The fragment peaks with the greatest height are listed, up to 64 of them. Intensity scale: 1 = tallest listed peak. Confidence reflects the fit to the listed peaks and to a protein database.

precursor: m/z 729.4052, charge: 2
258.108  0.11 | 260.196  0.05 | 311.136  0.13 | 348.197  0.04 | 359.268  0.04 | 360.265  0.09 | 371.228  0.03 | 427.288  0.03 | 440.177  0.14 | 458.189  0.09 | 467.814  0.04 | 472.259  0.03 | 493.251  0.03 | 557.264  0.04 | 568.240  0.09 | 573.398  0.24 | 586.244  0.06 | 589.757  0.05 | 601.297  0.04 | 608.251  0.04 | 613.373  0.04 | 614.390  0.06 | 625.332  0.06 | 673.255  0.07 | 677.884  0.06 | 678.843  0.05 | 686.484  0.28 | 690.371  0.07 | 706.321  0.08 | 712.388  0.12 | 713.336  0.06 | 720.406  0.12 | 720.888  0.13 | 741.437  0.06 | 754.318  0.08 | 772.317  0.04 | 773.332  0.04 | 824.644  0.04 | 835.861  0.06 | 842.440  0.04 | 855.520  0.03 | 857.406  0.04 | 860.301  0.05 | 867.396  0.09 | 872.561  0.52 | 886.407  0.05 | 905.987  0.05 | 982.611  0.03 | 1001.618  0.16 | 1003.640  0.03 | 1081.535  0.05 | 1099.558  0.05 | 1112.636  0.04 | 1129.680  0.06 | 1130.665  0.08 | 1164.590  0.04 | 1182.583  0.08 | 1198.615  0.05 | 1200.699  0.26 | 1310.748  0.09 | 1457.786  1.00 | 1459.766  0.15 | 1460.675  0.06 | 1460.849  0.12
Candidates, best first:
1) EQAEQWLK[+86.0368]VIK: strong, 90%
Chemical formula: C67H108N16O20
Intensity explained: 47%
Bond coverage: 8 of 10
Protein: Actin filament-associated protein 1 (Afap1, Q80YS6)
Protein positions: 234-244
Measured neutral mass: 1456.796 Da
Residues whose order the peaks leave open: E1-Q2, I10-K11
Ions assigned:
258.108  0.11 b2+ | 260.196  0.05 y2+ | 311.136  0.13 b3-H2O+ | 348.197  0.04 ? | 359.268  0.04 y3+ | 360.265  0.09 ? | 371.228  0.03 ? | 427.288  0.03 ? | 440.177  0.14 b4-H2O+ | 458.189  0.09 b4+ | 467.814  0.04 ? | 472.259  0.03 ? | 493.251  0.03 ? | 557.264  0.04 ? | 568.240  0.09 b5-H2O+ | 573.398  0.24 y4+ | 586.244  0.06 b5+ | 589.757  0.05 ? | 601.297  0.04 ? | 608.251  0.04 ? | 613.373  0.04 internal-WLK[+86.0368]V | 614.390  0.06 ? | 625.332  0.06 ? | 673.255  0.07 ? | 677.884  0.06 ? | 678.843  0.05 ? | 686.484  0.28 y5+ | 690.371  0.07 ? | 706.321  0.08 ? | 712.388  0.12 ? | 713.336  0.06 ? | 720.406  0.12 parent-H2O++ | 720.888  0.13 parent-NH3++ | 741.437  0.06 ? | 754.318  0.08 b6-H2O+ | 772.317  0.04 b6+ | 773.332  0.04 ? | 824.644  0.04 ? | 835.861  0.06 ? | 842.440  0.04 ? | 855.520  0.03 y6-NH3+ | 857.406  0.04 ? | 860.301  0.05 ? | 867.396  0.09 b7-H2O+ | 872.561  0.52 y6+ | 886.407  0.05 ? | 905.987  0.05 ? | 982.611  0.03 ? | 1001.618  0.16 ? | 1003.640  0.03 ? | 1081.535  0.05 b8-H2O+ | 1099.558  0.05 b8+ | 1112.636  0.04 y8-NH3+ | 1129.680  0.06 y8+ | 1130.665  0.08 ? | 1164.590  0.04 ? | 1182.583  0.08 ? | 1198.615  0.05 b9+ | 1200.699  0.26 y9+ | 1310.748  0.09 y10-H2O+ | 1457.786  1.00 ? | 1459.766  0.15 ? | 1460.675  0.06 ? | 1460.849  0.12 ?

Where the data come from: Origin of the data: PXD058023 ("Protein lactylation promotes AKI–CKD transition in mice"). The sample was sourced from Mus musculus. Experimental condition: material: kidney. The proteins underwent trypsin digestion. Acquired on timsTOF Pro. Charge deconvolution was applied to those fragments whose charge was readable.